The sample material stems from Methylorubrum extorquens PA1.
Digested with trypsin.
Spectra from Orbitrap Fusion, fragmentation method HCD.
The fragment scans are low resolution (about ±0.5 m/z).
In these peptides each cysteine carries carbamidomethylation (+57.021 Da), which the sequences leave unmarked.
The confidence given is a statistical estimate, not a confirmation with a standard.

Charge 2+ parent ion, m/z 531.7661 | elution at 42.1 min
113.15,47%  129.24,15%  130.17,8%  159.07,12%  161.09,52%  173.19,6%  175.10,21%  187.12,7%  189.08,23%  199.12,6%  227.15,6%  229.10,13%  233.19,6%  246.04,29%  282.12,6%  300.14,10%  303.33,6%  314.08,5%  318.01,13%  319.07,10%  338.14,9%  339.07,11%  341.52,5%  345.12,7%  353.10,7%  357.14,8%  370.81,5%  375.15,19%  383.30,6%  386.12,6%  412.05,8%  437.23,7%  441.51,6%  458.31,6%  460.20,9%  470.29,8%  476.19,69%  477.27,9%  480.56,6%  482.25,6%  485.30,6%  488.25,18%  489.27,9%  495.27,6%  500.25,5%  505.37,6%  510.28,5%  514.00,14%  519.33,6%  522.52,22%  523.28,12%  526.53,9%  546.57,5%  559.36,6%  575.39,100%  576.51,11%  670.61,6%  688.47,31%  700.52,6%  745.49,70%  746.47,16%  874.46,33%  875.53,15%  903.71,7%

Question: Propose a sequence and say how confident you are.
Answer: GMEGLVTEAR
Conf.: 99%

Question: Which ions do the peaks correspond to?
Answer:
- y5, 575.39
- y7, 745.49
- y4, 476.19
- a2, 161.09
- y8, 874.46
- y6, 688.47
- y2, 246.04
- b2, 189.08
- y1, 175.10
- b4 or y3, 375.15
- b5, 488.25
- y7 isotope, 746.47
- y8 isotope, 875.53
- b3, 318.01
- y2-NH3, 229.10
- y5 isotope, 576.51
- b3-H2O, 300.14
- y4 isotope, 477.27
- a5, 460.20
- b4-H2O, 357.14
- b5-H2O, 470.29
- y4-H2O, 458.31
- a6, 559.36

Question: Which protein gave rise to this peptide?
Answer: Ferritin-like domain-containing protein (KEC54_06445, A0A1P8QJF5), residues 77 to 86; number of other genes with the same peptide: 1.

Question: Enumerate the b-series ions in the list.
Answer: b2, b3 and b5.